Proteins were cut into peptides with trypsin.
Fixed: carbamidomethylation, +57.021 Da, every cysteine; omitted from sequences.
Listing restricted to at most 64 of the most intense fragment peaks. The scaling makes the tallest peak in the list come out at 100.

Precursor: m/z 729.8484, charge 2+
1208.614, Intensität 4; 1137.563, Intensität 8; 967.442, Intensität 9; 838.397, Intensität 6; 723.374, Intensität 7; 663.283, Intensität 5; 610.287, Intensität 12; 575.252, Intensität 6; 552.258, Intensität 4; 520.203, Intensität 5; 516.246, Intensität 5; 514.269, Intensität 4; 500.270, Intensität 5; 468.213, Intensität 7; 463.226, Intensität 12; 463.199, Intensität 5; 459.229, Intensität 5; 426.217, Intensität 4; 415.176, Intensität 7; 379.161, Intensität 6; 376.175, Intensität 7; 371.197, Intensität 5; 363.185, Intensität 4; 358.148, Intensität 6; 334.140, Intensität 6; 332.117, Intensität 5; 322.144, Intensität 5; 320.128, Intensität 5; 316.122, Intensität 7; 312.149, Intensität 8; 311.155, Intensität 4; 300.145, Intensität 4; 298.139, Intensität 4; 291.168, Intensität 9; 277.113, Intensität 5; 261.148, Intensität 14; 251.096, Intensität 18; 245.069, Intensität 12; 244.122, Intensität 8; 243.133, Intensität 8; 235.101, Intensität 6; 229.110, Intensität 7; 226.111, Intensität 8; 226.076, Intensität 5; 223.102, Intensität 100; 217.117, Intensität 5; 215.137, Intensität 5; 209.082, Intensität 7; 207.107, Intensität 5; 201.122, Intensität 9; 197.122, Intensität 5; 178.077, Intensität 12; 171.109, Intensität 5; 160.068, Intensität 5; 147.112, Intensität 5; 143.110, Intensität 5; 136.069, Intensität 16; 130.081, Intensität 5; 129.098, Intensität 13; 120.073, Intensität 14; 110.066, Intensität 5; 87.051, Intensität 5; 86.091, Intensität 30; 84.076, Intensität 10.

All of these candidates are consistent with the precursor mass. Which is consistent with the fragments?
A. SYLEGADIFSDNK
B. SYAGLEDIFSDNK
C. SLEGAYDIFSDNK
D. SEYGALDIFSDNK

B, sequence SYAGLEDIFSDNK.

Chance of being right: 0.99
Interpreted peaks: 223.102 -> a2+, 251.096 -> b2+, 261.148 -> y2+, 463.226 -> y4+, 610.287 -> y5+, 967.442 -> y8+, 244.122 -> y2-NH3+, 1137.563 -> y10+, 376.175 -> y3+, 723.374 -> y6+, 379.161 -> b4+, 838.397 -> y7+, 322.144 -> b3+, 371.197 -> internal AGLE, 147.112 -> y1+, 1208.614 -> y11+